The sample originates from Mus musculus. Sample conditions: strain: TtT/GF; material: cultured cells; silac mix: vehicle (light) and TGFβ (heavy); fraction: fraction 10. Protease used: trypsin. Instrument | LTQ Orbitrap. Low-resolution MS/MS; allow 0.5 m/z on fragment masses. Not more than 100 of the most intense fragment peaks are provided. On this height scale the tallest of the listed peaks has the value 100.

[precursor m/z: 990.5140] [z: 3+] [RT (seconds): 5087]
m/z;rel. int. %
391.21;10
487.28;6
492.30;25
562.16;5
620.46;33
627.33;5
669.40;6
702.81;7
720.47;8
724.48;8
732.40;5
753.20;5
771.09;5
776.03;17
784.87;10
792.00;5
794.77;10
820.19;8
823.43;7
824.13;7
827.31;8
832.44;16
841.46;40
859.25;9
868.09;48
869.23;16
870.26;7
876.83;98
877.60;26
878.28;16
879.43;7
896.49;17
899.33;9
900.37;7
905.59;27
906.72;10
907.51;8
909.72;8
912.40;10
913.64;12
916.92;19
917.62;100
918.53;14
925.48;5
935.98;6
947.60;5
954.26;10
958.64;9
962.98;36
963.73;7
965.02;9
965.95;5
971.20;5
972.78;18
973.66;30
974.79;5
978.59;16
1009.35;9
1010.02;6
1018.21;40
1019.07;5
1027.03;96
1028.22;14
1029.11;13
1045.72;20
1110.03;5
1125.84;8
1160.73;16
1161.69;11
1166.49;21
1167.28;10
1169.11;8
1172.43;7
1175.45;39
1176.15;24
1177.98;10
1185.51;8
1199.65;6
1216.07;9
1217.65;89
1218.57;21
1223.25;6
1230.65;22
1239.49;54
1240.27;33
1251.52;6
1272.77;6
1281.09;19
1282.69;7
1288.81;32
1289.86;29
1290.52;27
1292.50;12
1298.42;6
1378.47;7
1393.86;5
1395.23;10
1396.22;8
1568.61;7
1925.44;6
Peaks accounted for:
y4 492.30
y5 +Q 620.46
y8 +PTV 917.62
y9 +Q 1045.72
y10 +D 1160.73
y11 +G 1217.65
y12 +A 1288.81
y22++ 1172.43
b6 627.33
b7 +P 724.48
b9 +NS 925.48
b15 1568.61
b15++ 784.87
b16++ +L 841.46
b17++ +A 876.83
b18++ +G 905.59
b19++ +D 962.98
b20++ +Q 1027.03
b23++ +PTV 1175.45
b24++ +Q 1239.49
b27++ +TPL 1395.23
y11-H2O 1199.65
b15-H2O++ 776.03
b16-H2O++ 832.44
b17-H2O++ 868.09
b18-H2O++ 896.49
b19-H2O++ 954.26
b20-H2O++ 1018.21
b24-H2O++ 1230.65
b4 or y3 391.21
y24++ or b25++ 1290.52
y8 isotope 918.53
y10 isotope 1161.69
y11 isotope 1218.57
y12 isotope 1289.86
Best match: FGGEHVPNSPFQVTALAGDQPTVQTPLR[Label:13C(6)] (99%)
Mods: a heavy SILAC label on R28
Elemental formula: C126[13C]6H203N37O41
Theoretical neutral mass: 2968.5138 Da
Bond coverage: 12 of 27
Protein: Filamin-A (Flna, Q8BTM8)
Taxon: Mus musculus
Observed mass: 2968.520 Da
Residues whose order the peaks leave open: F1-V6, N8-S9, P10-A15, P21-V23, T25-L27